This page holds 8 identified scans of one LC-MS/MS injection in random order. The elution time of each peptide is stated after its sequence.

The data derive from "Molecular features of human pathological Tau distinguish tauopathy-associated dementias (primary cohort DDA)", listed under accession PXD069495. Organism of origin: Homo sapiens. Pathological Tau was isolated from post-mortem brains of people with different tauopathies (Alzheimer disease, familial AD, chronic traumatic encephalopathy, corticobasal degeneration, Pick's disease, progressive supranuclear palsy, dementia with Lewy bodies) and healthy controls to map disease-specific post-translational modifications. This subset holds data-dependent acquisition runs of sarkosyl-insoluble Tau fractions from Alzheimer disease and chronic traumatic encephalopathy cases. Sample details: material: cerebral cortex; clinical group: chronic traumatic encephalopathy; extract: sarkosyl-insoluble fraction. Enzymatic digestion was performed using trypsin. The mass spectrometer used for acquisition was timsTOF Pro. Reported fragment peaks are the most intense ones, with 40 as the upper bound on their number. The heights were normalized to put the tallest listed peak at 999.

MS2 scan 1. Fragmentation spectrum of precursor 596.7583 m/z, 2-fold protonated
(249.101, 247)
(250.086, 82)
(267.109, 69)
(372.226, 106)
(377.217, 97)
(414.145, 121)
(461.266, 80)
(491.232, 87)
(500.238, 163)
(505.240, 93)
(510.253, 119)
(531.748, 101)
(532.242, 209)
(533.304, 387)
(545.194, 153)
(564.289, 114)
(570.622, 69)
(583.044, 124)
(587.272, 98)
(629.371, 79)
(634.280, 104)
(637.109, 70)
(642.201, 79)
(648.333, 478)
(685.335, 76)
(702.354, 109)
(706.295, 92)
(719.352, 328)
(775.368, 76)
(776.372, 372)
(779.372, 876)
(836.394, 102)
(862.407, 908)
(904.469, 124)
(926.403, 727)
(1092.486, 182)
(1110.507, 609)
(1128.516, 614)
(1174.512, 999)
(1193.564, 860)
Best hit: EHM(+15.99)MDGVTTR
P(correct): 99%
Peak identities: b2-H2O (249.101) | b2 (267.109) | y3 (377.217) | b3 (414.145) | y9-CH4SO++ (500.238) | y9++ (532.242) | y5 (533.304) | b4 (545.194) | b5-H2O (642.201) | y6 (648.333) | y7 (779.372) | y8-CH4SO (862.407) | y8 (926.403)
RT (min): 3.6

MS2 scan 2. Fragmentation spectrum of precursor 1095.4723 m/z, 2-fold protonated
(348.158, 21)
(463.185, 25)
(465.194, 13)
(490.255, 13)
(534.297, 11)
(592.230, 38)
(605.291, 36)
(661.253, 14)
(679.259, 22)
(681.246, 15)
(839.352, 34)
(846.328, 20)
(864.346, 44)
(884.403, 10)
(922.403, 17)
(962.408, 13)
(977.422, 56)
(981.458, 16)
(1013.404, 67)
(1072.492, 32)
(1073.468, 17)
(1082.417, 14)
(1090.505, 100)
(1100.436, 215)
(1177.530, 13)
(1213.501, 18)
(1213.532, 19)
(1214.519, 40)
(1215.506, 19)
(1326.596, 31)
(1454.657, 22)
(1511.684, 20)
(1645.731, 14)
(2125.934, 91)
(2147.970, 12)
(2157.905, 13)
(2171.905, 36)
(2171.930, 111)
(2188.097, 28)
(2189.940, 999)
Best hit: M(+15.99)TVDESGQLISC(+71.04)SM(+15.99)DDTVR
P(correct): 99%
Peak identities: b3 (348.158) | b4 (463.185) | y4 (490.255) | b5 (592.230) | y5 (605.291) | b6-H2O (661.253) | b6 (679.259) | y7 (839.352) | b8-H2O (846.328) | b8 (864.346) | y17-H2O++ (962.408) | b9 (977.422) | y8 (1013.404) | b10-H2O (1072.492) | b10-NH3 (1073.468) | y9-H2O (1082.417) | b10 (1090.505) | y9 (1100.436) | b11 (1177.530) | y10 (1213.532) | y11 (1326.596) | y12 (1454.657) | y13 (1511.684) | p (2189.940)
RT (min): 48.0

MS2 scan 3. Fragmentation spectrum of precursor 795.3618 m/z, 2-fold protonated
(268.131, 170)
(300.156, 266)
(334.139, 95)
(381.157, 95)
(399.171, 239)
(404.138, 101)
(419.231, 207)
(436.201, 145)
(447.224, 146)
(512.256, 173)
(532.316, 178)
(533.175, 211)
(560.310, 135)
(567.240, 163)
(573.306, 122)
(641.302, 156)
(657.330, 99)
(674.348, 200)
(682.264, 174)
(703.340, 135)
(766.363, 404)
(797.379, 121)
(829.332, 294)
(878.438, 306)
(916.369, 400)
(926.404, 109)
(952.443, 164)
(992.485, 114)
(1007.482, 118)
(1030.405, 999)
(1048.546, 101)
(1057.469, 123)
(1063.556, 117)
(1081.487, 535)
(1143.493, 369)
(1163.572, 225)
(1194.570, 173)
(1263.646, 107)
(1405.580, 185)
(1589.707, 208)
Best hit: IADFLNSFDMSC(+71.04)R
P(correct): 99%
Peak identities: b3 (300.156) | int(ADF) (334.139) | a4 (419.231) | y3 (436.201) | b4 (447.224) | a5 (532.316) | b5 (560.310) | y4 (567.240) | b6-NH3 (657.330) | b6 (674.348) | y5 (682.264) | y6 (829.332) | y7 (916.369) | y8 (1030.405) | y9 (1143.493) | y11 (1405.580) | p (1589.707)
RT (min): 79.4

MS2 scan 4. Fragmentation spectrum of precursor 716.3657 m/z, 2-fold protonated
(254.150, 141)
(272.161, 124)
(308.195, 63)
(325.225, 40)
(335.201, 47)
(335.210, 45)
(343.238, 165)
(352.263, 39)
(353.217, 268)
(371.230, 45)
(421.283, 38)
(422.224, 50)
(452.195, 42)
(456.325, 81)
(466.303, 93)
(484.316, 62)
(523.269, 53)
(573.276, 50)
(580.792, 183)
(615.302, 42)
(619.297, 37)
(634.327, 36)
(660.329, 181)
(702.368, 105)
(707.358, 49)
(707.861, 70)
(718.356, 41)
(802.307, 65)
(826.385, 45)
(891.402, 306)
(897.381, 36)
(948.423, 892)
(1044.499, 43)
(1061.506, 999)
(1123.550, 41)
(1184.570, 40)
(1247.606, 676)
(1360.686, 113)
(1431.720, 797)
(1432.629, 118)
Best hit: ALSVLGC(+71.04)GHTSSTK
P(correct): 99%
Peak identities: b3-H2O (254.150) | b3 (272.161) | b4-H2O (353.217) | b4 (371.230) | y4 (422.224) | b5-H2O (466.303) | b5 (484.316) | y5 (523.269) | y11++ (580.792) | y12-H2O++ (615.302) | y6 (660.329) | p-H2O++ (707.358) | p-NH3++ (707.861) | y8 (891.402) | y9 (948.423) | y10 (1061.506) | b12 (1184.570) | y12 (1247.606) | y13 (1360.686) | p (1431.720)
RT (min): 24.1

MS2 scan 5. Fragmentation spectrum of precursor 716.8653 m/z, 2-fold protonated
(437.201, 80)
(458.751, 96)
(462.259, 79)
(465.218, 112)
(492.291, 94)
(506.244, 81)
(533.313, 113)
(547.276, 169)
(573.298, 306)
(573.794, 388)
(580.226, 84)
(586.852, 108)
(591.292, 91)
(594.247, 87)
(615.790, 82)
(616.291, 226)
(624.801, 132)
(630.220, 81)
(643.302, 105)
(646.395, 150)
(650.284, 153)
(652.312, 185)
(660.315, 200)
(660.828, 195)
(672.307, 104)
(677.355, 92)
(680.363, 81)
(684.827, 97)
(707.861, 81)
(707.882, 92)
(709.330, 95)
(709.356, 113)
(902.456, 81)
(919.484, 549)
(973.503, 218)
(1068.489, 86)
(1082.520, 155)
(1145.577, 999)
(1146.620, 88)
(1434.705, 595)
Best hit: LC(+71.04)PEASDIATSVR
P(correct): 99%
Peak identities: y4 (462.259) | y5 (533.313) | y11++ (573.298) | y6 (646.395) | y12++ (660.315) | b6 (672.307) | p-H2O++ (707.861) | y9-NH3 (902.456) | y9 (919.484) | y11 (1145.577)
RT (min): 45.4

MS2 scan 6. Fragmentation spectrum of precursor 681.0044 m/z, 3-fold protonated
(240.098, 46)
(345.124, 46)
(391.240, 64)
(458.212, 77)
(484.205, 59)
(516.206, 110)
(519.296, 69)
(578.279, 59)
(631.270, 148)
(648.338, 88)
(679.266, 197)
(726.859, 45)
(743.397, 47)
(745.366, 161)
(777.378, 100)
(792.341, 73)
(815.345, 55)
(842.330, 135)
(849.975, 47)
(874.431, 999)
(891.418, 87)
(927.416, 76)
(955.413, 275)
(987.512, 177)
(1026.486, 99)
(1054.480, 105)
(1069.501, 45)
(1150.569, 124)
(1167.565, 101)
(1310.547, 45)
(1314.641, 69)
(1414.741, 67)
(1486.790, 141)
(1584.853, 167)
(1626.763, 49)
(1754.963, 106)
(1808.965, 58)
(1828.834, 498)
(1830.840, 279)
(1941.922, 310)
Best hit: VLGFC(+71.04)HYYLPEEQFPK
P(correct): 99%
Peak identities: int(PEEQ) (484.205) | int(GFC(+71.04)H) (516.206) | y4 (519.296) | int(PEEQF) (631.270) | y5 (648.338) | y6 (777.378) | y7 (874.431) | b7 (891.418) | y8 (987.512) | a8 (1026.486) | b8 (1054.480) | y9 (1150.569) | b9 (1167.565) | y14 (1828.834) | y15 (1941.922)
RT (min): 73.1

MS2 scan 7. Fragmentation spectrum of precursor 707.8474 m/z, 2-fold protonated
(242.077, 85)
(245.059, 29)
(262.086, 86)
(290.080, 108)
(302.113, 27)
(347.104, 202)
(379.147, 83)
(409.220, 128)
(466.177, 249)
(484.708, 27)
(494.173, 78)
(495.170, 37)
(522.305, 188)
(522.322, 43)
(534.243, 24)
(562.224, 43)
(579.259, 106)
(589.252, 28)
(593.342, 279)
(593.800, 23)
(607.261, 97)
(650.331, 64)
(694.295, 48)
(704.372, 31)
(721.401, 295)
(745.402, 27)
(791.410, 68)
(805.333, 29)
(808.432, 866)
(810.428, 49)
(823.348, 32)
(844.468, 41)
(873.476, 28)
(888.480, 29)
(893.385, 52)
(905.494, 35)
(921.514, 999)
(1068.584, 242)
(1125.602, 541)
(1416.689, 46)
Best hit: DC(+71.04)GFLSQALSFR
P(correct): 99%
Peak identities: a2 (262.086) | b2 (290.080) | b3 (347.104) | int(C(+71.04)GF) (379.147) | y3 (409.220) | a4 (466.177) | b4 (494.173) | y4 (522.305) | a5 (579.259) | b5-H2O (589.252) | y5 (593.342) | b5 (607.261) | y11++ (650.331) | b6 (694.295) | y6-NH3 (704.372) | y6 (721.401) | y7-NH3 (791.410) | y7 (808.432) | b8 (893.385) | y8 (921.514) | y9 (1068.584) | y10 (1125.602)
RT (min): 84.4

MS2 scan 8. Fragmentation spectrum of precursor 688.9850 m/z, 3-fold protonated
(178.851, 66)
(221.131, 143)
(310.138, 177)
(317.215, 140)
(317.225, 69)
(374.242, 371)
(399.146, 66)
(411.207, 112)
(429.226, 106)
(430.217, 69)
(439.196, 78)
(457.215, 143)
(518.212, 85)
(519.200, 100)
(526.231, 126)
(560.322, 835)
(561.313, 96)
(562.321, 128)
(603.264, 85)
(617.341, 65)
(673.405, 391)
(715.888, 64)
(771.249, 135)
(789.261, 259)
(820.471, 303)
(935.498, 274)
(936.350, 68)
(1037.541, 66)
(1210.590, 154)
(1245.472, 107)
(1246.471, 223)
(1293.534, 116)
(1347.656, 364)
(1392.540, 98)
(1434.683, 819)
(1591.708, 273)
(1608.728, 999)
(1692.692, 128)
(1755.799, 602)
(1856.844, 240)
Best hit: (-17.03)-QPTFC(+71.04)SHC(+71.04)TDFIWGIGK
P(correct): 99%
Peak identities: b3 (310.138) | y3 (317.215) | y4 (374.242) | int(C(+71.04)SH) (399.146) | b4-H2O (439.196) | b4 (457.215) | y5 (560.322) | y6 (673.405) | y7 (820.471) | y8 (935.498) | y10 (1210.590) | b10 (1245.472) | y11 (1347.656) | b11 (1392.540) | y12 (1434.683) | y13-NH3 (1591.708) | y13 (1608.728) | y14 (1755.799) | y15 (1856.844)
RT (min): 70.9